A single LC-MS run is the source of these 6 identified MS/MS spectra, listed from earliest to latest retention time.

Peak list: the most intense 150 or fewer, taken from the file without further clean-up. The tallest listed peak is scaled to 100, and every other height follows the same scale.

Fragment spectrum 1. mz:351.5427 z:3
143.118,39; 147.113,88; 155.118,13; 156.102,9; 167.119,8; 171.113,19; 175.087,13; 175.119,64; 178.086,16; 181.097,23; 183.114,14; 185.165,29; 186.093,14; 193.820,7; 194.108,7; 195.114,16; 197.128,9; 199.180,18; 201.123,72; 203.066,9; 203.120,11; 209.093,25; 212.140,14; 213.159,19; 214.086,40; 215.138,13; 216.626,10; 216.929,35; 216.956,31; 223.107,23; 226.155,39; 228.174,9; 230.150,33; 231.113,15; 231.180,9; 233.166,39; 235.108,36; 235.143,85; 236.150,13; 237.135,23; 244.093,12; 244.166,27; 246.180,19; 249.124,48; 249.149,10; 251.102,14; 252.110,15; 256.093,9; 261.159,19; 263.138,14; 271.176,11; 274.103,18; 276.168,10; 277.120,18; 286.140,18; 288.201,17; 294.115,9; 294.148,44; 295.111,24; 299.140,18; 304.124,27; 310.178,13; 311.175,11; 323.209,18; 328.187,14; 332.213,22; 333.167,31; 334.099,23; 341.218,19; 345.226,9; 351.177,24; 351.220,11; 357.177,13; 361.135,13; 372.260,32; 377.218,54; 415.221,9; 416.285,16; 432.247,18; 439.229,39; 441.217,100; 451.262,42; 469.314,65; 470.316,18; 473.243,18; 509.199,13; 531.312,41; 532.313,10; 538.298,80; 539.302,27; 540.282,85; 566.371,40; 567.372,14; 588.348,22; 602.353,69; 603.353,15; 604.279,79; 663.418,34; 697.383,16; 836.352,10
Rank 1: IFEPPPPKK 85% or other 15%
Backbone bonds with an ion: 6 of 8
Protein's organism: Bos taurus
Ion assignments: 147.113 [y1], 233.166 [a2], 261.159 [b2], 332.213 [y6++], 372.260 [y3], 469.314 [y4], 470.316 [y4 iso1], 566.371 [y5], 567.372 [y5 iso1], 663.418 [y6]

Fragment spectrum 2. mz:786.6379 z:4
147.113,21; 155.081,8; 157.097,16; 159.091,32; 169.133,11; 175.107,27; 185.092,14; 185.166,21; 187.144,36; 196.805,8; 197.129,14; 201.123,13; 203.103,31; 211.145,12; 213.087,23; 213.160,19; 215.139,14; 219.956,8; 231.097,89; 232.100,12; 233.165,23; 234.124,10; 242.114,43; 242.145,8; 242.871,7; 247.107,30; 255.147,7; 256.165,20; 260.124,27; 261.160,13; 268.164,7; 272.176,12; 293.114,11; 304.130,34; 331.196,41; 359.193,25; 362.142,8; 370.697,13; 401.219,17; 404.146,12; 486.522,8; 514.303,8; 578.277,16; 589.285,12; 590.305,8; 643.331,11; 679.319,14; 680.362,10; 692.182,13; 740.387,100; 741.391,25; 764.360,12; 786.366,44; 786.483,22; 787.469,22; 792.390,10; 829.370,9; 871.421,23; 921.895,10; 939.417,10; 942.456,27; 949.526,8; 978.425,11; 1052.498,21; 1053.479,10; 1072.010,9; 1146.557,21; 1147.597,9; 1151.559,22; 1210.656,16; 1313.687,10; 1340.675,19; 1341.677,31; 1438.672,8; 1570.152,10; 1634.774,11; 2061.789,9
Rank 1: TTGVVLDSGDGVTHAVPVYEGFAMPHSIMR 90%
Backbone bonds with an ion: 10 of 29
Ion assignments: 175.107 [a2], 185.092 [b2-H2O], 203.103 [b2], 242.114 [b3-H2O], 256.165 [int GVV], 260.124 [b3], 268.164 [int AVP], 331.196 [a4], 359.193 [b4], 370.697 [y6++], 643.331 [y5], 740.387 [y6], 741.391 [y6 iso1], 871.421 [y7], 942.456 [y8], 1146.557 [y10], 1438.672 [y12], 1634.774 [y14]

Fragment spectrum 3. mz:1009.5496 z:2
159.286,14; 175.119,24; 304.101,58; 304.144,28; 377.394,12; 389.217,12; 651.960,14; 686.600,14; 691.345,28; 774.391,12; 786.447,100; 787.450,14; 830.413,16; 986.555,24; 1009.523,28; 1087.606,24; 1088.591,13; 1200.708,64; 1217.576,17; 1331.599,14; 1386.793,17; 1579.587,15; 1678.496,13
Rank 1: LFQENSVLTSLPLNSLSR 90%
Backbone bonds with an ion: 7 of 17
Protein's organism: Bos taurus
Ion assignments: 175.119 [y1], 389.217 [b3], 786.447 [y7], 787.450 [y7 iso1], 986.555 [y9], 1087.606 [y10], 1200.708 [y11], 1386.793 [y13]

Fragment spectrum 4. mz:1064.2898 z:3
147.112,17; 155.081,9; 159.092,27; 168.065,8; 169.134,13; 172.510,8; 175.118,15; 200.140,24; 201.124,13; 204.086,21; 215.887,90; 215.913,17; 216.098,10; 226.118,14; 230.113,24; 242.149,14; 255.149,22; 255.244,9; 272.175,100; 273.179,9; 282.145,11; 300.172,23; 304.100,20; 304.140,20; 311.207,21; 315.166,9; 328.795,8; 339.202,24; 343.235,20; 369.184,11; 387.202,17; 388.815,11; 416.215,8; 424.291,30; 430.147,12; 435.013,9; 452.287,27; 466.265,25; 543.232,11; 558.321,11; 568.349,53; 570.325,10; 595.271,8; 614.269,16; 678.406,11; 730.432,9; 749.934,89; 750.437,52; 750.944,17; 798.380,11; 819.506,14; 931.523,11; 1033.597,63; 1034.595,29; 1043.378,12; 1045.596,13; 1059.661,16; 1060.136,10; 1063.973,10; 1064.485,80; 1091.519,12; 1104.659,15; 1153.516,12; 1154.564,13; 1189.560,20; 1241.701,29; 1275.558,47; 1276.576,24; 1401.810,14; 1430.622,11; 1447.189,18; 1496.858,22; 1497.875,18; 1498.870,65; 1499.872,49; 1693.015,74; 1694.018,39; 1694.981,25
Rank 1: GPALLPEPLKPQAALPVPPSLAPPSLAPPVQK 90%
Backbone bonds with an ion: 12 of 31
Protein's organism: Bos taurus
Ion assignments: 147.112 [y1], 155.081 [b2], 226.118 [b3], 282.145 [int PPS], 311.207 [a4], 339.202 [b4], 424.291 [a5], 452.287 [b5], 466.265 [int PPSLA], 568.349 [y5], 749.934 [y15++], 750.437 [y15++ iso1], 750.944 [y15++ iso2], 1033.597 [y10], 1034.595 [y10 iso1], 1104.659 [y11], 1241.701 [b12], 1401.810 [y14], 1496.858 [b15], 1498.870 [y15], 1499.872 [y15 iso1], 1693.015 [b17], 1694.018 [b17 iso1], 1694.981 [y17]

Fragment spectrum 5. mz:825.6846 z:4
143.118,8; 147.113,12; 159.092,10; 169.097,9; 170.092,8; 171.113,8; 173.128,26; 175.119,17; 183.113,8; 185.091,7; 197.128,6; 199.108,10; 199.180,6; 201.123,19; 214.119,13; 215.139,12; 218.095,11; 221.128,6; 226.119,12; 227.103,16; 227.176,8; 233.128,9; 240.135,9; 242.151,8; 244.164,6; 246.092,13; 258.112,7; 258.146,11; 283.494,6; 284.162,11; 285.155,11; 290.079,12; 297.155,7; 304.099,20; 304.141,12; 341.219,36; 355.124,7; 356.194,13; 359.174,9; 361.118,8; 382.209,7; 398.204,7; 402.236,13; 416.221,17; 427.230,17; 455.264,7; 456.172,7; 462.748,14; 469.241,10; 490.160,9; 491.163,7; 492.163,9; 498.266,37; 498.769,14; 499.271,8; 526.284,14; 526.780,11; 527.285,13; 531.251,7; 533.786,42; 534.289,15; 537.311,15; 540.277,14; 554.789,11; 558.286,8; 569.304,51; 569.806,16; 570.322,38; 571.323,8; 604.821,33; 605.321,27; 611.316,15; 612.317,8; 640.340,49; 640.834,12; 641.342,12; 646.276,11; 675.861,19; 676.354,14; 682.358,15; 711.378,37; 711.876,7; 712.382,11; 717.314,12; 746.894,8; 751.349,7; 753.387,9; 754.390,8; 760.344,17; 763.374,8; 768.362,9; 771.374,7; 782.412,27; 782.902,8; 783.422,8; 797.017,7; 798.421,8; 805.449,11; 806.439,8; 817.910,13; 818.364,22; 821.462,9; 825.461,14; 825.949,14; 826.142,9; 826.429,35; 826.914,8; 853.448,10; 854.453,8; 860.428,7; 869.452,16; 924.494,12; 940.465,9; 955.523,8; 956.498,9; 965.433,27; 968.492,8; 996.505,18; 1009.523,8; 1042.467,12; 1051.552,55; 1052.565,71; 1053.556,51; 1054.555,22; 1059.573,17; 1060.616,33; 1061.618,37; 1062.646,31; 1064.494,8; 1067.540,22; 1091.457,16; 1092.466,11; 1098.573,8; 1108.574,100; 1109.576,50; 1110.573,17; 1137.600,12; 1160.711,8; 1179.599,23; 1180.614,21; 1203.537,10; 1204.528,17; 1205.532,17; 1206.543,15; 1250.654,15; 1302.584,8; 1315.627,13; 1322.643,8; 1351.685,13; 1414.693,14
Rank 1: LAQQQAAAAAAAAAAAAAAAAAATTAAPAAASQQNPPK 90%
Backbone bonds with an ion: 18 of 37
Protein's organism: Bos taurus
Ion assignments: 147.113 [y1], 171.113 [y3++], 214.119 [int AAA], 240.135 [int AAP], 244.164 [y2], 285.155 [int AAAA], 341.219 [y3], 356.194 [y6++], 398.204 [int PAAAS], 455.264 [y4], 554.789 [y11++], 569.304 [b5], 640.340 [b6], 641.342 [b6 iso1], 676.354 [y14++], 711.378 [b7], 712.382 [b7 iso1], 753.387 [y16-H2O++], 782.412 [b8], 783.422 [b8 iso1], 798.421 [y7], 825.461 [a9], 853.448 [b9], 854.453 [b9 iso1], 860.428 [y19-NH3++], 869.452 [y8], 924.494 [b10], 1108.574 [y11], 1109.576 [y11 iso1], 1110.573 [y11 iso2], 1137.600 [b13], 1179.599 [y12], 1250.654 [y13], 1351.685 [y14]

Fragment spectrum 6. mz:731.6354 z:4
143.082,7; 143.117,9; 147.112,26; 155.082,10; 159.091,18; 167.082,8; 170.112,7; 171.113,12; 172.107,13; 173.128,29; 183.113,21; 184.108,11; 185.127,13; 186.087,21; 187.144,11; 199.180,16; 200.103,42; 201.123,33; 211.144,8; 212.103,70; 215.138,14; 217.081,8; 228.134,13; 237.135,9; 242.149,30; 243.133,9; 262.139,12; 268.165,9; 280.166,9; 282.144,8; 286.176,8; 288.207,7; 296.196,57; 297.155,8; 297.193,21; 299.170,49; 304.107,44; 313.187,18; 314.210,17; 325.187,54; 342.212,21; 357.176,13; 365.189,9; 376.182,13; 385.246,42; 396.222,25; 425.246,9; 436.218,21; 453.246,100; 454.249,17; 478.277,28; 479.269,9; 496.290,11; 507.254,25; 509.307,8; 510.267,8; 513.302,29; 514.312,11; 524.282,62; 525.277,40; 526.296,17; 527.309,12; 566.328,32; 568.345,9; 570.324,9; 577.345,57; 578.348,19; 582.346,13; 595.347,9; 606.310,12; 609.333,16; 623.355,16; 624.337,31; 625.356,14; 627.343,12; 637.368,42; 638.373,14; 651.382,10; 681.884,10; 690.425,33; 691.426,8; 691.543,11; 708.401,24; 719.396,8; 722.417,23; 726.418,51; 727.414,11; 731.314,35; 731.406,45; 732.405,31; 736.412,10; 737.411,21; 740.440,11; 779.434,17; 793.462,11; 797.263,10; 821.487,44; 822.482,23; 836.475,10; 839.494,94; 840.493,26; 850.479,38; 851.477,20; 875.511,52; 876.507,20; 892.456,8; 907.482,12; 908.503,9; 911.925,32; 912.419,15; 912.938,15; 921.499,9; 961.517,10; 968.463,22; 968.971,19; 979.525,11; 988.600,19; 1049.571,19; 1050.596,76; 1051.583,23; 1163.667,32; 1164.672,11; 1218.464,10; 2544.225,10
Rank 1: HVQLVLGQLIDENYLDRLAEEVNDK 90%
Backbone bonds with an ion: 11 of 24
Protein's organism: Bos taurus
Ion assignments: 147.112 [y1], 237.135 [b2], 262.139 [y2], 280.166 [b5-H2O++], 365.189 [b3], 376.182 [y3], 478.277 [b4], 577.345 [b5], 578.348 [b5 iso1], 690.425 [b6], 691.426 [b6 iso1], 875.511 [b8], 876.507 [b8 iso1], 911.925 [y15++], 912.419 [y15++ iso1], 968.463 [y16++], 968.971 [y16++ iso1], 988.600 [b9], 1051.583 [b18-H2O++]

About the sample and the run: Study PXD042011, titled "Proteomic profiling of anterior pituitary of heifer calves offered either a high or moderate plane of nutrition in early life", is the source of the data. Species: Bos taurus. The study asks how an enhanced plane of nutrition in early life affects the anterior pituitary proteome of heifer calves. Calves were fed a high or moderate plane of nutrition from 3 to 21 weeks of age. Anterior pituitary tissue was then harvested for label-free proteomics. Sample details: material: anterior pituitary; time: 21 weeks of age. Digestion enzyme: trypsin. These are HCD spectra acquired on Q Exactive HF.